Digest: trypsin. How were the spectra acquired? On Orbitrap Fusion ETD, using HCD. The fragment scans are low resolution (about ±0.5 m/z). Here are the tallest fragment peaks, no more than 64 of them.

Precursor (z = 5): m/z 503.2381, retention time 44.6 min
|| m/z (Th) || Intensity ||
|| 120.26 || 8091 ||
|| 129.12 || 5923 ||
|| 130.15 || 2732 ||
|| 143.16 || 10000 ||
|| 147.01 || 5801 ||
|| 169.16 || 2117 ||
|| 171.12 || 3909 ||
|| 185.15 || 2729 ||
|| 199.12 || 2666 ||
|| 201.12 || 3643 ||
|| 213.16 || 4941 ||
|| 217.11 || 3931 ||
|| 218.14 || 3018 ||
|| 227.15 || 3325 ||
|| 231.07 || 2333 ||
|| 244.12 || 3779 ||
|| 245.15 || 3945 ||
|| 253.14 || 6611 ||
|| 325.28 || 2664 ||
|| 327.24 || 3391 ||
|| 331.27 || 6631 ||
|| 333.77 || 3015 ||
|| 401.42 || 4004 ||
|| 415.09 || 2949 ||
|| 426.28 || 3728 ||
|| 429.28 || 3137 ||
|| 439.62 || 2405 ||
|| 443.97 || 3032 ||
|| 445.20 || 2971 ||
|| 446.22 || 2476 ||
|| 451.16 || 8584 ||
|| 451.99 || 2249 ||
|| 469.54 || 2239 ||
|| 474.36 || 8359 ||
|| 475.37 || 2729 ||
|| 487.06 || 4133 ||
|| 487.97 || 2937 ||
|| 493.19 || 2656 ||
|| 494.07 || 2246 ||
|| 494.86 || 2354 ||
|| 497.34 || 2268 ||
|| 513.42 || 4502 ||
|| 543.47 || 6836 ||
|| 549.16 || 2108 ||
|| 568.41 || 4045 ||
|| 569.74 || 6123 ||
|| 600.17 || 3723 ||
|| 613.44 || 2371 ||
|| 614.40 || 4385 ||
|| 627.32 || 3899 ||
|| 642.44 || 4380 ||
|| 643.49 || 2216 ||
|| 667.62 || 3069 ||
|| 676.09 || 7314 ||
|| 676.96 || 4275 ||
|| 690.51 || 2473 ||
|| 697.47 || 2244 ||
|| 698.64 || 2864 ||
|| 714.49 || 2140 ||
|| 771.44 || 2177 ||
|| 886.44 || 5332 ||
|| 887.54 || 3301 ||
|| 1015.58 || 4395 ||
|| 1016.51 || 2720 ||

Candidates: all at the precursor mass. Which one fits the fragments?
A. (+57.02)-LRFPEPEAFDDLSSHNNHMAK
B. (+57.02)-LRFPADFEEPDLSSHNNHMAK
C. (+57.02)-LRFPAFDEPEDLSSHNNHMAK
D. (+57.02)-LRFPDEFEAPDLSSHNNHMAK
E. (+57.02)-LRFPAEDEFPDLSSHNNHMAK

Best fit: E

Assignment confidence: fairly high
Fragment annotation:
- 147.01: y1
- 218.14: y2
- 714.49: y6
- 426.28: y7++
- 513.42: y9++
- 569.74: y10++
- 627.32: y11++
- 676.09: y12++
- 451.16: y12+++
- 171.12: b1
- 327.24: b2
- 474.36: b3
- 642.44: b5
- 771.44: b6
- 886.44: b7
- 443.97: b7++
- 1015.58: b8
- 129.12: y1-H2O
- 143.16: a1
- 120.26: imm. F
- 475.37: b3 13C
- 643.49: b5 13C
- 887.54: b7 13C
- 1016.51: b8 13C